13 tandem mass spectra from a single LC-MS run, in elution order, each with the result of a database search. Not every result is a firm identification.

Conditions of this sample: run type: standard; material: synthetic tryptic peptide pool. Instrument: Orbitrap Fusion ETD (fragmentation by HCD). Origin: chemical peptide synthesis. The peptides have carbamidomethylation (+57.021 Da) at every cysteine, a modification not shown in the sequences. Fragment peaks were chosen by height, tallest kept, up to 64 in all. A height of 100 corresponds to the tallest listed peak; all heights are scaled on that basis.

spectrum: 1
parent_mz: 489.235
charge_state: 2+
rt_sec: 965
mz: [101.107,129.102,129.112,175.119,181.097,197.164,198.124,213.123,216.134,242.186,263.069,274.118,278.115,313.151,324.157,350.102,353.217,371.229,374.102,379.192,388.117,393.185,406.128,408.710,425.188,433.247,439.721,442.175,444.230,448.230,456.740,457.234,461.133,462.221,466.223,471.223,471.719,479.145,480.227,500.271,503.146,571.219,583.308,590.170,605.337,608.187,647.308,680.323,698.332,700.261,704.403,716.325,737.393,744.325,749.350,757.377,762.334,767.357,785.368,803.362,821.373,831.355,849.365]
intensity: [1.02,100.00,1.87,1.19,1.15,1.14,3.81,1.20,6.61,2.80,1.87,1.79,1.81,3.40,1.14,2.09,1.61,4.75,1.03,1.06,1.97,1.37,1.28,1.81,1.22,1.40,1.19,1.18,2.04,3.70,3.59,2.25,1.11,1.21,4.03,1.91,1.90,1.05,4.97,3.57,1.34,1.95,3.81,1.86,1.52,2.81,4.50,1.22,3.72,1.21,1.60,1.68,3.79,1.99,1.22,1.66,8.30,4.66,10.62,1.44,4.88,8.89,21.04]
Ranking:
1) KLEEM[Oxidation]DS[Dehydrated]K (confidence 0.90)
Peak identities:
y2	216.13
y7	849.37
y7(2+)	425.19
b2	242.19
b3	371.23
b4	500.27
b5	647.31
b5(2+)	324.16
b6	762.33
b7	831.36
y1-18	129.10
y2-18	198.12
y3-18	313.15
y7-64	785.37
y7-64(2+)	393.19
b3-18	353.22
b5-64	583.31
b6-64	698.33
b6-18	744.33
b7-64	767.36
a1	101.11
a7	803.36
precursor-64(2+)	457.23
precursor-18(2+)	480.23
int. EEM[Oxidation]-18	388.12
int. EEM[Oxidation]	406.13
int. EM[Oxidation]DS[Dehydrated]	461.13

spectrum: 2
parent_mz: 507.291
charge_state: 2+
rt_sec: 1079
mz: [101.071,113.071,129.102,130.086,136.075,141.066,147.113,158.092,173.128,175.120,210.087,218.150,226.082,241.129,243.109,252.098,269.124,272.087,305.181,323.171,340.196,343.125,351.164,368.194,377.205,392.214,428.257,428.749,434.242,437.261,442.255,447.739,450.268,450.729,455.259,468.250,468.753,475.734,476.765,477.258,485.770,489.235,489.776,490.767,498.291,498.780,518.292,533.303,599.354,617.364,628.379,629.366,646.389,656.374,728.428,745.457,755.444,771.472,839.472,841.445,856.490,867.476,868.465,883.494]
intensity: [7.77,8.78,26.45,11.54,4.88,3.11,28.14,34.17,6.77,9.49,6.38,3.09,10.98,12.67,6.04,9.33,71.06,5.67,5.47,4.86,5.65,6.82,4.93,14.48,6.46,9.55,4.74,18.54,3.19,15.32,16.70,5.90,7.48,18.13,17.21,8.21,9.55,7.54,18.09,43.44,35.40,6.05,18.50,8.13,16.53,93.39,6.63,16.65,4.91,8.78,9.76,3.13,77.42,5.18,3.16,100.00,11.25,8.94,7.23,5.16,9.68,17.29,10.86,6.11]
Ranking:
1) [Delta:H(2)C(2)]-NQVLRTEK (confidence 0.85)
2) something else (confidence 0.15)
Peak identities:
y1	147.11
y3	377.21
y4	533.30
y5	646.39
y6	745.46
y7(2+)	437.26
b1	141.07
b2	269.12
b3	368.19
b7	867.48
b7(2+)	434.24
y1-18	129.10
y1-17	130.09
y5-18	628.38
y5-17	629.37
y6-17	728.43
y7-17	856.49
y7-18(2+)	428.26
y7-17(2+)	428.75
b2-17	252.10
b3-17	351.16
a1	113.07
a2	241.13
a3	340.20
a7	839.47
precursor-18(2+)	498.29
precursor-17(2+)	498.78
imm. Q	101.07

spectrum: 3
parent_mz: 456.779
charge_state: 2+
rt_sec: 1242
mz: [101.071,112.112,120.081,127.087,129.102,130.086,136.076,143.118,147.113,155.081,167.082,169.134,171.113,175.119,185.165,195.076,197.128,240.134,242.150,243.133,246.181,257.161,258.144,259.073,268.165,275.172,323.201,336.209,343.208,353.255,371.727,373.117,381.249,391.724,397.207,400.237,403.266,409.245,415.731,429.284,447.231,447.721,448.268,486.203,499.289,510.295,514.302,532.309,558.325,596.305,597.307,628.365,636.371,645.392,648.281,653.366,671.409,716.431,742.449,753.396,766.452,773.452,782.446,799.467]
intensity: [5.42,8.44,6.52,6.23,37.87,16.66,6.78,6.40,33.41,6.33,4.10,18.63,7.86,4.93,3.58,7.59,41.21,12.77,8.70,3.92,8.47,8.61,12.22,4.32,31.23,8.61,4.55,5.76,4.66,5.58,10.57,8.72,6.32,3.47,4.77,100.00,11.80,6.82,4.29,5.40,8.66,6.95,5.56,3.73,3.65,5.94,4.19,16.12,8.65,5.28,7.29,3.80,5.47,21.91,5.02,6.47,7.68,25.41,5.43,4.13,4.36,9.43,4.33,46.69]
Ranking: none found

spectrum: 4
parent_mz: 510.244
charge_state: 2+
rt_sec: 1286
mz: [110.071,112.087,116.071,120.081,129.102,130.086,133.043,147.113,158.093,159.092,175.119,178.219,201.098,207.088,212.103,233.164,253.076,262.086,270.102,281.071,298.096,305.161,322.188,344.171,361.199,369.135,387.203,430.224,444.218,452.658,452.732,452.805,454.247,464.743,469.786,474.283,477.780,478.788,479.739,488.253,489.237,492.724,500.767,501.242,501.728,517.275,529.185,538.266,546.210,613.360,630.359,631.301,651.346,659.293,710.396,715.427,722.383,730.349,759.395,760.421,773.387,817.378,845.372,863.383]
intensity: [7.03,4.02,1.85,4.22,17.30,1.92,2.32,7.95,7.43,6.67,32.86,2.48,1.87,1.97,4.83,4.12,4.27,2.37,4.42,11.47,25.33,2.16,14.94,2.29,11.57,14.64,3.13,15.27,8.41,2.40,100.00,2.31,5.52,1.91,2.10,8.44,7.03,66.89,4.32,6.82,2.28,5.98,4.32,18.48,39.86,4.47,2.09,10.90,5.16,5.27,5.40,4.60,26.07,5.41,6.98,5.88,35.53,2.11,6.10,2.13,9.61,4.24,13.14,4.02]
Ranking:
1) CHALSEFR (confidence 0.90)
Peak identities:
y1	175.12
y2	322.19
y4	538.27
y5	651.35
y6	722.38
y7(2+)	430.22
b2	298.10
b3	369.14
y1-17	158.09
y2-17	305.16
a1	133.04
a2	270.10
precursor-17(2+)	501.73
imm. H	110.07
imm. R-17	112.09
imm. F	120.08

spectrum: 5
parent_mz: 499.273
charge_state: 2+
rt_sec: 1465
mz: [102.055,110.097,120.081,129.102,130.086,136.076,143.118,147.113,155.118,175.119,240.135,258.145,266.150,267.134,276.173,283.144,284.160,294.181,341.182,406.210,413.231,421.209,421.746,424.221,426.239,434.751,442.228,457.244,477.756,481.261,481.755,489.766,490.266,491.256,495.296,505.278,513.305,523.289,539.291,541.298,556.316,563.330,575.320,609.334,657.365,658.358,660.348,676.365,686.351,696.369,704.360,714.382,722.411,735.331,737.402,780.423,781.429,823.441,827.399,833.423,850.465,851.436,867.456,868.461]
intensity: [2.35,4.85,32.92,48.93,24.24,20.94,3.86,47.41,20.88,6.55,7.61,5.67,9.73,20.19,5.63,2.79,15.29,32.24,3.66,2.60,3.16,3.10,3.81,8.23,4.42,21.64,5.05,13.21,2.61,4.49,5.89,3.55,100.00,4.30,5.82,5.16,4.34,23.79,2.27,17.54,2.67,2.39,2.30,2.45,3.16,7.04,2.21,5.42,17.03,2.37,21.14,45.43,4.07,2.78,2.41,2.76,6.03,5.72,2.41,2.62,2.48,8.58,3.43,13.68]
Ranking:
1) [Delta:H(2)C(2)]-EKGTVYFK (confidence 0.90)
Peak identities:
y1	147.11
y2	294.18
y3	457.24
y4	556.32
y5	657.37
y6	714.38
y7(2+)	421.75
b2	284.16
b3	341.18
b4	442.23
b5	541.30
b6	704.36
b7	851.44
y1-18	129.10
y1-17	130.09
y2-18	276.17
y4-17	539.29
y6-18	696.37
y7-17(2+)	413.23
b2-18	266.15
b2-17	267.13
b4-18	424.22
b5-18	523.29
b6-18	686.35
b7-18	833.42
a5	513.31
a6	676.37
precursor-18(2+)	490.27
int. GTV-18	240.14
int. GTV	258.15
int. GTVY	421.21
imm. E	102.06
imm. F	120.08
imm. Y	136.08

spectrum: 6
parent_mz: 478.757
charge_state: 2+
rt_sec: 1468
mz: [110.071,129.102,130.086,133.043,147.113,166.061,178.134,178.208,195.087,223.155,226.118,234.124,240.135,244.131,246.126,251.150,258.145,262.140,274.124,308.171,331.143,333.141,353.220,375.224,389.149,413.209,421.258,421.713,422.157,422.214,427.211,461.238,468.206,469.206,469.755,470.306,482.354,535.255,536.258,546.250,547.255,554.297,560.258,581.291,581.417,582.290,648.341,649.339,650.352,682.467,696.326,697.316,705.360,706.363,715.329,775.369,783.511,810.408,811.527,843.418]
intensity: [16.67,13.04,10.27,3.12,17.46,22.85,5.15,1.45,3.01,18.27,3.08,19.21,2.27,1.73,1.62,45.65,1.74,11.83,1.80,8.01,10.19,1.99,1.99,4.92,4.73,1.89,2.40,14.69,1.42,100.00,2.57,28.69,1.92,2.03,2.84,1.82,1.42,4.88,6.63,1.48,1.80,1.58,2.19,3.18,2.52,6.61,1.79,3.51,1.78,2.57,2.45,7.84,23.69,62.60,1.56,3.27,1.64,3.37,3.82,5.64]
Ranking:
1) LHGICLDK as its M+1 isotope (confidence 0.99)
Peak identities:
y1	147.11
y2	262.14
y3	375.22
y4	535.26
y5	648.34
y6	705.36
y7(2+)	421.71
b2	251.15
b3	308.17
b4	421.26
b5	581.29
y1-18	129.10
y1-17	130.09
y2-18	244.13
a2	223.16
int. GIC	331.14
int. CLD	389.15
int. HGIC	468.21
imm. H	110.07
imm. C(cam)	133.04
y7(2+) iso1	422.21
y4 iso1	536.26
b5 iso1	582.29
y5 iso1	649.34
y6 iso1	706.36

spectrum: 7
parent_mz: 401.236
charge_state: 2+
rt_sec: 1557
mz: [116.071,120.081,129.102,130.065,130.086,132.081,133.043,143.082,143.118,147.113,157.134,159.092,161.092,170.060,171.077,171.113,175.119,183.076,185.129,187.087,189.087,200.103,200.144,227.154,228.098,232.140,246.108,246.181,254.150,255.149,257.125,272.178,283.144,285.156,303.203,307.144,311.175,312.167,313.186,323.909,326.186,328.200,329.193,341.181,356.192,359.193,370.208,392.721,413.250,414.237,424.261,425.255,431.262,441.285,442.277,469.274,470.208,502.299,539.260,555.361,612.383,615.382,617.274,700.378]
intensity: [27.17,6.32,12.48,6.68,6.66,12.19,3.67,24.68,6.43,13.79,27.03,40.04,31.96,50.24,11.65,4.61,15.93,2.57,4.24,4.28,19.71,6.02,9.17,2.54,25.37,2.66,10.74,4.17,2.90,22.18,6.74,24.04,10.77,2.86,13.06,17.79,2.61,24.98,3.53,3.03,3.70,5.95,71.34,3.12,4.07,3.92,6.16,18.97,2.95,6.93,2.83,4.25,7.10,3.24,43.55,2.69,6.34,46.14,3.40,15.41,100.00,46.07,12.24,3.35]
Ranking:
1) STGLLPGR as its M+1 isotope (confidence 0.99)
Peak identities:
y1	175.12
y2	232.14
y3	329.19
y4	442.28
y5	555.36
y6	612.38
b2	189.09
b3	246.11
b4	359.19
y3-17	312.17
y4-17	425.26
b2-18	171.08
b3-18	228.10
b4-18	341.18
a2	161.09
int. GL-28	143.12
int. GL	171.11

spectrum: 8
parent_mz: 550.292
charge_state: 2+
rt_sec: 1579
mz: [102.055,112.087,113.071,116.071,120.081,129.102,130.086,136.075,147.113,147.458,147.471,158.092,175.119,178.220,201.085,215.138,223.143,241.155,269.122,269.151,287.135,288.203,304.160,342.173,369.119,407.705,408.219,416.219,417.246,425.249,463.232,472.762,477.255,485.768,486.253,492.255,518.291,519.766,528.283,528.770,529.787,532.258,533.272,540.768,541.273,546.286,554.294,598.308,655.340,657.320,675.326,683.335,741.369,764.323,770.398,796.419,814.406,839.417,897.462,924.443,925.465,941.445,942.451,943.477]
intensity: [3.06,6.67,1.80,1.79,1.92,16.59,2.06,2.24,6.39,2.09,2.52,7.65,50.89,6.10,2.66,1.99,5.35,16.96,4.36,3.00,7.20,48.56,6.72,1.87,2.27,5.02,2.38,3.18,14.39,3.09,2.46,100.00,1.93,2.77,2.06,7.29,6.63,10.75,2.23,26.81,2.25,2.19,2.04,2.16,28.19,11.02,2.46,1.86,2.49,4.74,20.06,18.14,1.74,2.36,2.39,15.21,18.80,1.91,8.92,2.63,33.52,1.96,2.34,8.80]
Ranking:
1) [Delta:H(2)C(2)]-ELREEIER (confidence 0.85)
2) something else (confidence 0.15)
Peak identities:
y1	175.12
y2	304.16
y3	417.25
y4	546.29
y5	675.33
y6(2+)	416.22
y7(2+)	472.76
b2	269.15
b3	425.25
b4	554.29
b5	683.34
b5(2+)	342.17
b6	796.42
b7	925.47
b7(2+)	463.23
y1-17	158.09
y2-17	287.14
y4-18	528.28
y5-18	657.32
y6-17	814.41
y6-17(2+)	407.71
b3-17	408.22
a2	241.16
a5	655.34
a7	897.46
imm. E	102.06
imm. R-17	112.09

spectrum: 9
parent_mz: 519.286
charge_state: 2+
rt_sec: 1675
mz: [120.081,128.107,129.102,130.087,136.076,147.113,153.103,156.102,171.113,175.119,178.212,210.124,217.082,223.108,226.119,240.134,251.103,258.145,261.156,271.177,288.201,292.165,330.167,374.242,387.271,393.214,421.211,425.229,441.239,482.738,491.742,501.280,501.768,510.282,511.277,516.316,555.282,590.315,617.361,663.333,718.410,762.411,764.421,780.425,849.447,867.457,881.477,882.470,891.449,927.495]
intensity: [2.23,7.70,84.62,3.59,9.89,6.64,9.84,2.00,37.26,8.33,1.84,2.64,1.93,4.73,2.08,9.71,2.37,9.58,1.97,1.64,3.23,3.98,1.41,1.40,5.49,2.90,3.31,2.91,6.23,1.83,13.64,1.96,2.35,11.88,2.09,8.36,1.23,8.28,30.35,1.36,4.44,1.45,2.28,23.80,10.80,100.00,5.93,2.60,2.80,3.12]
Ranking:
1) [Acetyl]-KSYTEVIR (confidence 0.90)
Peak identities:
y1	175.12
y2	288.20
y3	387.27
y4	516.32
y5	617.36
y6	780.43
y7	867.46
b1	171.11
b2	258.15
b3	421.21
y2-17	271.18
y6-18	762.41
y7-18	849.45
y7-18(2+)	425.23
b2-18	240.13
a3	393.21
precursor-18(2+)	510.28
int. SY-28	223.11
int. SY	251.10
int. TEV	330.17
imm. Y	136.08

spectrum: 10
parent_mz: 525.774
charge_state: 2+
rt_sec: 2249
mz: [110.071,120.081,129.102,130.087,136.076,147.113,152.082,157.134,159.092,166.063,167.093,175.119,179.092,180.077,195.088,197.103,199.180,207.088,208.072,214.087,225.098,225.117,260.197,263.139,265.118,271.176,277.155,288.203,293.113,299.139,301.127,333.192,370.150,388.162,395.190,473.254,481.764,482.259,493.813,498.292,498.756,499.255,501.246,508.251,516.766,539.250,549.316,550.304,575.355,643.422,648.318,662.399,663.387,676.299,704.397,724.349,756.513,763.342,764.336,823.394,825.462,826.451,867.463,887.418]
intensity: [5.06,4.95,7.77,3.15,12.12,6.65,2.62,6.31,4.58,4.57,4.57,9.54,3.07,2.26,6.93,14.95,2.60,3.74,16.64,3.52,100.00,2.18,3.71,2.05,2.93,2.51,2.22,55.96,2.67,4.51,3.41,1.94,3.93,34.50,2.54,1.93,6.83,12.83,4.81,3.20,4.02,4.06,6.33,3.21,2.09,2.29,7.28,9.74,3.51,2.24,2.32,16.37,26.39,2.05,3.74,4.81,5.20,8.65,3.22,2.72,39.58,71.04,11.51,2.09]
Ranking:
1) SHYLFN[Deamidated]LR (confidence 0.99)
Peak identities:
y1	175.12
y2	288.20
y4	550.30
y5	663.39
y6	826.45
y7(2+)	482.26
b2	225.10
b3	388.16
b4	501.25
b5	648.32
b6	763.34
y2-17	271.18
b2-18	207.09
b3-18	370.15
a2	197.10
a4	473.25
precursor-18(2+)	516.77
int. YL	277.16
int. HY	301.13
int. YLFN[Deamidated]	539.25
imm. H	110.07
imm. F	120.08
imm. Y	136.08

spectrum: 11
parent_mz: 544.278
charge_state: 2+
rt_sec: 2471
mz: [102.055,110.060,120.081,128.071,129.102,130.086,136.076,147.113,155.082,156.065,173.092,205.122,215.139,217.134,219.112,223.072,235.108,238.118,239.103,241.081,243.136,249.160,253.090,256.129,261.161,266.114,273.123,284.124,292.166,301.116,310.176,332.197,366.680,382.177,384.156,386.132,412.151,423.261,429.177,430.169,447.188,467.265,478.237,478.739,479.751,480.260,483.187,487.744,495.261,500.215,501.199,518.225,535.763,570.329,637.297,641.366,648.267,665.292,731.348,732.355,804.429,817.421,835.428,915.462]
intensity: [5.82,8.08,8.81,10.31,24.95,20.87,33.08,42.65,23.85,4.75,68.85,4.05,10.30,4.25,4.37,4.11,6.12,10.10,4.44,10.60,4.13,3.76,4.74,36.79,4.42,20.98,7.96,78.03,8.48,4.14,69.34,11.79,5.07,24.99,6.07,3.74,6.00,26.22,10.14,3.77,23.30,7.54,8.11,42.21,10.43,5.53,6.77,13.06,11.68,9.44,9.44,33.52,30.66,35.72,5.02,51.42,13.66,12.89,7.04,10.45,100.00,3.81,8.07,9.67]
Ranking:
1) [Delta:H(2)C(2)]-EQYAFLYK (confidence 0.90)
Peak identities:
y1	147.11
y2	310.18
y3	423.26
y4	570.33
y5	641.37
y6	804.43
b1	156.07
b2	284.12
b3	447.19
b4	518.23
b5	665.29
y1-18	129.10
y1-17	130.09
y2-18	292.17
y7-17	915.46
b2-18	266.11
b3-18	429.18
b4-18	500.22
b4-17	501.20
b5-17	648.27
a1	128.07
a2	256.13
a5	637.30
precursor-17(2+)	535.76
int. AF	219.11
int. YA	235.11
int. FL	261.16
int. AFL	332.20
int. YAF	382.18
int. YAFL	495.26
imm. E	102.06
imm. F	120.08
imm. Y	136.08

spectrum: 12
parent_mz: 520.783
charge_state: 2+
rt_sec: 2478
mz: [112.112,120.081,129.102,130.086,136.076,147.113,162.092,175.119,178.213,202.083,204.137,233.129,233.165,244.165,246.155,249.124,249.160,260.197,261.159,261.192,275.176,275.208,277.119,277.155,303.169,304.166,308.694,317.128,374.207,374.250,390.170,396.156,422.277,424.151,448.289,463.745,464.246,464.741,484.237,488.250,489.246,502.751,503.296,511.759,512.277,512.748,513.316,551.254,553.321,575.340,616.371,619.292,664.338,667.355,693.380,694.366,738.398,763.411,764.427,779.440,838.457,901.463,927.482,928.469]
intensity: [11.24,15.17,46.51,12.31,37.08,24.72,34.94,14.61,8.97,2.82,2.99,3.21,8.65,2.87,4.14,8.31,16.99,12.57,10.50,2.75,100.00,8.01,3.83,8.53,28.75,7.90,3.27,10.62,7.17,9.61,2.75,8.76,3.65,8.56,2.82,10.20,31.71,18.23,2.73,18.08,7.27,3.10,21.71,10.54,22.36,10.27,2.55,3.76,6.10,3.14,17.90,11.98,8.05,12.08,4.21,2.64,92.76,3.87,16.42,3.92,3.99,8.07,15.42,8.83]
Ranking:
1) [Delta:H(2)C(2)]-IYANMFKK (confidence 0.85)
2) something else (confidence 0.15)
Peak identities:
y1	147.11
y2	275.21
y3	422.28
y4	553.32
y5	667.36
y6	738.40
y7	901.46
b2	303.17
b3	374.21
b4	488.25
b5	619.29
y1-18	129.10
y1-17	130.09
a1	112.11
a2	275.18
int. ANM	317.13
imm. F	120.08
imm. Y	136.08

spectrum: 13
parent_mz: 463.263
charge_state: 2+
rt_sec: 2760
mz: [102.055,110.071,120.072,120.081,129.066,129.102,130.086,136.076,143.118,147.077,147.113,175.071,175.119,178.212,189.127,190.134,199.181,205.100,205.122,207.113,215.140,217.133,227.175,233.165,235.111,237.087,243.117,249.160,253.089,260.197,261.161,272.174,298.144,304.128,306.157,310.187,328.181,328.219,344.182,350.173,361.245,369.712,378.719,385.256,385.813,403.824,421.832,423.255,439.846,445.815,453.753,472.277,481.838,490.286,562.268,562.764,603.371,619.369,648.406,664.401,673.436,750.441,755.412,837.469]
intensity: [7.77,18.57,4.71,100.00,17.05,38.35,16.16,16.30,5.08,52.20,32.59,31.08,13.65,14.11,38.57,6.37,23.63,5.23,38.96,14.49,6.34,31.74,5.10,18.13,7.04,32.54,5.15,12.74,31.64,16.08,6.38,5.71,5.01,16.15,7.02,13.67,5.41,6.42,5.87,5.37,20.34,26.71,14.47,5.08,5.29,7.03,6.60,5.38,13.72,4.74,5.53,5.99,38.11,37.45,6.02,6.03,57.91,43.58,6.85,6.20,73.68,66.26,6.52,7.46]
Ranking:
1) SSFLETLK as its M+1 isotope (confidence 0.90)
Peak identities:
y1	147.11
y2	260.20
y3	361.25
y4	490.29
y5	603.37
y6	750.44
y7	837.47
b2	175.07
y1-18	129.10
y1-17	130.09
y4-18	472.28
b3-18	304.13
a2	147.08
precursor-18(2+)	453.75
int. LET	344.18
imm. E	102.06
imm. F	120.08